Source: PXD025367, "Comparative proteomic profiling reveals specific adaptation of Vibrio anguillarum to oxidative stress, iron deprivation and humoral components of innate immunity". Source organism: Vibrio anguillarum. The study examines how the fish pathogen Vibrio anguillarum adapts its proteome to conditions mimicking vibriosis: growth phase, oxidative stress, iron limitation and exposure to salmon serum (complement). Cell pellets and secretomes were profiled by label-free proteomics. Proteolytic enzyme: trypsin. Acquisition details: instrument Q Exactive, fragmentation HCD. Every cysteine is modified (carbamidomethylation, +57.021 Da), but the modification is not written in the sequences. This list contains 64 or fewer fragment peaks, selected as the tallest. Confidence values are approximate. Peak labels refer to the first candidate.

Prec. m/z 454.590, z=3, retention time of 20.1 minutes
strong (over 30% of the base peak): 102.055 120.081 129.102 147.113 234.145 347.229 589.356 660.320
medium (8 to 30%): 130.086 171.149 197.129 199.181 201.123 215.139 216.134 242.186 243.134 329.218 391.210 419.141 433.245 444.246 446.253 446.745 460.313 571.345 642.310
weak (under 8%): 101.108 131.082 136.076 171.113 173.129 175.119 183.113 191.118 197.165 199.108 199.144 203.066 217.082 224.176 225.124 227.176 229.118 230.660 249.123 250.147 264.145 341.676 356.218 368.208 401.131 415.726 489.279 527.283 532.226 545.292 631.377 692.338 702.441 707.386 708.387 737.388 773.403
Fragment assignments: 147.11 is y_1; 234.15 is y_2; 347.23 is y_3; 460.31 is y_4; 230.66 is y_4++; 589.36 is y_5; 702.44 is y_6; 242.19 is b_2; 329.22 is b_3; 444.25 is b_4; 545.29 is b_5; 660.32 is b_6; 773.40 is b_7; 129.10 is y_1-H2O; 130.09 is y_1-NH3; 216.13 is y_2-H2O; 571.35 is y_5-H2O; 224.18 is b_2-H2O; 527.28 is b_5-H2O; 264.15 is b_5-H2O++; 642.31 is b_6-H2O; 101.11 is a_1; 173.13 is int LS-CO; 183.11 is int LS-H2O; 199.18 is int IL-CO; 201.12 is int LS; 203.07 is int SD; 215.14 is int IE-CO; 217.08 is int DT; 225.12 is int IE-H2O; 227.18 is int IL; 229.12 is int DI; 243.13 is int IE; 356.22 is int IEI; 419.14 is int SDTD; 102.06 is immonium E
Peptide candidates: {"KLSDTDIEILSK": "very high"}
Molecular formula: C59H104N14O22; Share of listed intensity explained: 76%; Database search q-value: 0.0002; Neutral mass: 1360.748 Da; Residues whose order the peaks leave open: K1-L2